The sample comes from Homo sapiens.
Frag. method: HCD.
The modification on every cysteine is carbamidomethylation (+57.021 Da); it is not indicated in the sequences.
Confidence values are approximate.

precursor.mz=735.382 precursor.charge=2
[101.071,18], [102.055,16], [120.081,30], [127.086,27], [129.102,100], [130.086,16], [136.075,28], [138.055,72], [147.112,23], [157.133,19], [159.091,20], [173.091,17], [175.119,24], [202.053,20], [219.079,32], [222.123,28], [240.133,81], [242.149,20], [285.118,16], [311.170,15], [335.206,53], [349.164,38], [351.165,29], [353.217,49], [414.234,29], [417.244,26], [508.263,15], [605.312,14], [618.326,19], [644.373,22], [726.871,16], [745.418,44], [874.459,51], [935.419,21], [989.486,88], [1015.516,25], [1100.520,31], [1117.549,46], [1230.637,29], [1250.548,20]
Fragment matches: y3 (417.244), y5 (644.373), y6 (745.418), y7 (874.459), y8 (989.486), y9 (1117.549), y10 (1230.637), b2 (240.133), b3 (353.217), b10(2+) (605.312), y9-17 (1100.520), b2-18 (222.123), b3-18 (335.206), precursor-17(2+) (726.871), LQ internal (242.149), imm Q (101.071), imm E (102.055)
Putative peptide: (pyro)-QKLQDETNLRLE (99%)
PTMs: cyclisation to pyroglutamate on the N-terminus
Theoretical neutral mass: 1468.7522 Da
Matched intensity: 49%
Organism: Homo sapiens
Neutral mass: 1468.749 Da
Order not shown by the fragments: Q1-K2, N8-L9, L11-E12